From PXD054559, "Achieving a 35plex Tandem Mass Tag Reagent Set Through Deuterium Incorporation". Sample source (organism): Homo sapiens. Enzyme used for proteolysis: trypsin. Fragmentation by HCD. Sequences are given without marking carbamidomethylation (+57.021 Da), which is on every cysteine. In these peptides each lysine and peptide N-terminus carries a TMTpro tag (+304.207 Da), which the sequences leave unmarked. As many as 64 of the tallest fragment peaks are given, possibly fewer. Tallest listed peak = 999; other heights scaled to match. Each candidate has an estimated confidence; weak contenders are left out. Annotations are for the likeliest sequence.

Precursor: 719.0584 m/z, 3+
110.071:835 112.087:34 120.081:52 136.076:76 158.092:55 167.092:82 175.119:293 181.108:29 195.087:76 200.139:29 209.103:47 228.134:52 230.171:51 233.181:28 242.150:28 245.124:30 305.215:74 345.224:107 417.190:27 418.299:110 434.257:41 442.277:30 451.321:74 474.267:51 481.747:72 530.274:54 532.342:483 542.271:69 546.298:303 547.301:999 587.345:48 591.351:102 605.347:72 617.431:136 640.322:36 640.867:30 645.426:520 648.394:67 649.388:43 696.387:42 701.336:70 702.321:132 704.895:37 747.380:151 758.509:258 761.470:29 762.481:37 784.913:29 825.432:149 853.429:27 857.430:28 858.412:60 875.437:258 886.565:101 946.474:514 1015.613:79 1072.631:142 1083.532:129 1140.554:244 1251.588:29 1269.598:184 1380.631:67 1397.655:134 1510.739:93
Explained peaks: y1 at 175.119 | y3 at 345.224 | y4 at 474.267 | y5 at 587.345 | y6 at 747.380 | y7 at 875.437 | y8 at 946.474 | y9 at 1083.532 | y9²⁺ at 542.271 | y10 at 1140.554 | y11 at 1269.598 | y12 at 1397.655 | y13 at 1510.739 | b1 at 418.299 | b2 at 532.342 | b3 at 645.426 | b4 at 758.509 | b5 at 886.565 | b6 at 1015.613 | b7 at 1072.631 | b8²⁺ at 605.347 | b9²⁺ at 640.867 | b10²⁺ at 704.895 | b11²⁺ at 784.913 | y1-NH3 at 158.092 | y7-H2O at 857.430 | y7-NH3 at 858.412 | y11-H2O at 1251.588 | y12-NH3 at 1380.631 | b10-NH3²⁺ at 696.387 | a3 at 617.431 | internal GH-CO at 167.092 | internal HA-CO at 181.108 | internal GH at 195.087 | internal NI-CO at 200.139 | internal HA at 209.103 | internal NI at 228.134 | internal LQ at 242.150 | Imm-H at 110.071 | Imm-R-NH3 at 112.087 | intact tag at 305.215
Interpretation: LNILQEGHAQCLEAVR
ID confidence: 99%
Modified residues: only the fixed ones | Elemental formula: C86[13C]7H156N26[15N]2O28S | Bond coverage: 14 of 15 | Species: Homo sapiens | Precursor neutral mass: 2154.153 Da